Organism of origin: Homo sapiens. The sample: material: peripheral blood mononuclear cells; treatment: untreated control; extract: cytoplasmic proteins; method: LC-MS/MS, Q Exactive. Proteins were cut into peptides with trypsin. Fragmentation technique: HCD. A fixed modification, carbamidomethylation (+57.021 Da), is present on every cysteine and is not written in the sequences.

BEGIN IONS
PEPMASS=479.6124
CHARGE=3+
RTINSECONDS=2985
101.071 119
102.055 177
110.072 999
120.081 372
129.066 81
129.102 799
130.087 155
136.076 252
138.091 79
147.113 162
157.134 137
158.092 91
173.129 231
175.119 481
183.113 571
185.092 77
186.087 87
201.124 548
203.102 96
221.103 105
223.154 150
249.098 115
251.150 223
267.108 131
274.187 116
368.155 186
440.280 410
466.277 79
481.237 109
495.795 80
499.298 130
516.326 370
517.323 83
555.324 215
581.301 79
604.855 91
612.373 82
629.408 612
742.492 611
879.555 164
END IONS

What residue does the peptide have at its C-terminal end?
R, that is, arginine.

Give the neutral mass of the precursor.
That works out to 1435.815 Da: (m/z − 1.00728) × 3.

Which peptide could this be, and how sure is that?
EVVTEHLINKVR
Confidence in the match: almost certain

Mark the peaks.
a1	102.06
H immonium	110.07
y1-NH3	158.09
y1	175.12
a2	201.12
internal-HL-CO	223.15
internal-EH-H2O	249.10
internal-HL	251.15
internal-EH	267.11
y2	274.19
internal-TEH	368.16
y7++	440.28
internal-TEHL	481.24
y8-H2O++	495.80
y4-NH3	499.30
y4	516.33
y9++	555.32
y10++	604.86
y5	629.41
y6	742.49
y7	879.56

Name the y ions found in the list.
y1, y2, y4, y5, y6, y7, y9 and y10.

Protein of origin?
Cullin-3 (CUL3, Q13618), residues 79 to 90.

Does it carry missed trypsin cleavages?
Total missed: 1 (after K10).

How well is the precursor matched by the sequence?
Using the theoretical m/z of 479.6122, one obtains an error of +0.5 ppm.